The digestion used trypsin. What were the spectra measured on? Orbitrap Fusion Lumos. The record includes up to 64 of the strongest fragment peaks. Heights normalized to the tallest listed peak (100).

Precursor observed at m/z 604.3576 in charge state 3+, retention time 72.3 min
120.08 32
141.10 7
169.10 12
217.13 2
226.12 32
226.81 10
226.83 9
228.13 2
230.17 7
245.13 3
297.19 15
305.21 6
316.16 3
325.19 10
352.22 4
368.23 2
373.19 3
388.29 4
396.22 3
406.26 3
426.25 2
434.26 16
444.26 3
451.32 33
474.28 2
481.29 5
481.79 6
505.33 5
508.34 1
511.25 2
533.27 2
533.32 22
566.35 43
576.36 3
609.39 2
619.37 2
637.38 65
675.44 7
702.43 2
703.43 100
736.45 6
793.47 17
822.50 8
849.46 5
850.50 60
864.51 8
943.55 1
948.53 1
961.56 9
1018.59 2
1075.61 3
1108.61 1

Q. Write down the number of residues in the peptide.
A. Peptide length = 12 residues.

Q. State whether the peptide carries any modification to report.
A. Yes, list a TMTpro tag on the N-terminus and a TMTpro tag on K12.

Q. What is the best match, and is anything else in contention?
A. (+304.21)-EVAVFPAGVADK(+304.21) [near certain, 99%]

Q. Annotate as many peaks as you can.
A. 703.43 = b4 | 637.38 = y3 | 850.50 = b5 | 566.35 = y2 | 451.32 = y1 | 120.08 = imm F | 226.12 = PAG internal | 533.32 = b2 | 793.47 = y5 | 434.26 = b1 | 169.10 = PA internal | 325.19 = PAGV internal | 961.56 = y7 | 822.50 = a5 | 864.51 = y6 | 141.10 = PA-CO internal | 675.44 = a4 | 305.21 = whole tag | 736.45 = y4 | 505.33 = a2 | 481.29 = y7++ | 373.19 = FPAG internal | 396.22 = PAGVA internal | 245.13 = FP internal | 1075.61 = b8 | 576.36 = a3 | 316.16 = FPA internal | 406.26 = a1 | 228.13 = AGV internal | 1018.59 = b7 | 217.13 = FP-CO internal | 619.37 = y3-H2O | 511.25 = PAGVAD internal | 943.55 = y7-H2O

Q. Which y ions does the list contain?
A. y1, y2, y3, y4, y5, y6 and y7.